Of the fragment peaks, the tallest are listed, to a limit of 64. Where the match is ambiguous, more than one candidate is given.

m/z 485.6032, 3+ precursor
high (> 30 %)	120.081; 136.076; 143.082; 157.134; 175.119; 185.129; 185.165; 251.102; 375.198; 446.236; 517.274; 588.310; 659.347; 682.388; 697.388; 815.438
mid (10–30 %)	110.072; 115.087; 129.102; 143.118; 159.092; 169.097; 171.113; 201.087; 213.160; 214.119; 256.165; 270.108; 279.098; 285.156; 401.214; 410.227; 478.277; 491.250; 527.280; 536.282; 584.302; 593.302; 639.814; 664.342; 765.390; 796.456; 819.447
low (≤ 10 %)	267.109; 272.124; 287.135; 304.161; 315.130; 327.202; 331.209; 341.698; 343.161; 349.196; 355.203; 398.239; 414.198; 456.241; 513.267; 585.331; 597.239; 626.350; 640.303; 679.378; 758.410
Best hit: LAAAAELGVAAAAAER (prob. 99%)
Formula: C62H107N19O21
Calculated mass: 1453.7889 Da
Matched intensity: 55%
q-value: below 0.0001
Fragment ions: 659.347 y7+, 588.310 y6+, 517.274 y5+, 446.236 y4+, 175.119 y1+, 185.129 b2+, 157.134 a2+, 697.388 b8+, 143.082 internal AA, 375.198 y3+, 815.438 y9+, 115.087 internal AA-CO, 527.280 b6+, 214.119 internal AAA, 201.087 internal AE, 143.118 internal LG-CO, 256.165 b3+, 171.113 internal LG, 285.156 internal AAAA, 796.456 b9+, 272.124 internal AAE, 327.202 b4+, 343.161 internal AAAE, 304.161 y2+, 758.410 y8+, 287.135 y2-NH3+, 679.378 b8-H2O+, 398.239 b5+
Likely co-fragmented peptide: DYAENVTADFGVR (3+, m/z 486.23): 279.098 b2+, 331.209 y3+, 478.277 y4+, 593.302 y5+, 664.342 y6+, 765.390 y7+

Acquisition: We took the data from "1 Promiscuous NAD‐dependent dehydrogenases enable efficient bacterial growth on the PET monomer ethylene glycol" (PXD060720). Species sampled: Paracoccus denitrificans SD1. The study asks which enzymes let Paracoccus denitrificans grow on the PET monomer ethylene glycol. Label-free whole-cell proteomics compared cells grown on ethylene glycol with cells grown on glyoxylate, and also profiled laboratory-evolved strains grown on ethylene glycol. Experimental condition: material: cells. Digestion protease: trypsin. Fragmentation was carried out by HCD, with Orbitrap Exploris 480 as the instrument.